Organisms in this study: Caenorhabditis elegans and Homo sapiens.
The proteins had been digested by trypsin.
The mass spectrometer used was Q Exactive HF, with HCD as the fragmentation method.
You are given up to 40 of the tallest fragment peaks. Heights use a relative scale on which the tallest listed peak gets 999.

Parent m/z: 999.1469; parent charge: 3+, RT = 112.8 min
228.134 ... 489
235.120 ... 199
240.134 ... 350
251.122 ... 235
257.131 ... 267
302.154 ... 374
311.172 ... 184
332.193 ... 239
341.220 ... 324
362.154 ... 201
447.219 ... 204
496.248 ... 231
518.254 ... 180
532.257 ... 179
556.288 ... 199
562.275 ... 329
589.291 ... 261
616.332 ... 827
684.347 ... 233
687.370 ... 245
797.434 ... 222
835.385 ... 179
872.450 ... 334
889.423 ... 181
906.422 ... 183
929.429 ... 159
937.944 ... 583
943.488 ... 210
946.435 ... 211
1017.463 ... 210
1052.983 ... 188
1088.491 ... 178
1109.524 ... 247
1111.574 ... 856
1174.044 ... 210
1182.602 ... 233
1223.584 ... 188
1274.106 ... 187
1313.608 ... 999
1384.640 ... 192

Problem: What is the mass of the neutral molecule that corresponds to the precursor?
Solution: Result 2994.419 Da; calc: (m/z − 1.00728) × 3.

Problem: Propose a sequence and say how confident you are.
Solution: AVMFTVEITEPHQQAPGAAANQDAADNAK
Chance of being right: 99%

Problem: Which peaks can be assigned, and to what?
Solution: 1313.61 y14 | 937.94 y19 2+ | 302.15 b3 | 562.28 internal PHQQA | 589.29 y6 | 1109.52 y22 2+ | 332.19 y3 | 251.12 y5-NH3 2+ | 946.44 y9 | 1174.04 y23 2+ | 1017.46 y10 | 447.22 y4 | 235.12 internal PH | 1384.64 y15 | 1052.98 y21 2+ | 1223.58 y24 2+ | 1274.11 y25 2+ | 889.42 y18 2+ | 518.25 y5 | 532.26 b5-H2O | 1088.49 y11 | 929.43 y19-NH3 2+

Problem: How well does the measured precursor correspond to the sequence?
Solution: The m/z should be 999.1453 in theory, so the error is +1.6 ppm.

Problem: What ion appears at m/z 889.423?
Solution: m/z 889.423 = y18 2+; the last 18 residues (HQQAPGAAANQDAADNAK), charge 2+.

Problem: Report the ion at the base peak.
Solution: The m/z 1313.608 peak is y14, meaning the last 14 residues (PGAAANQDAADNAK), charge 1+.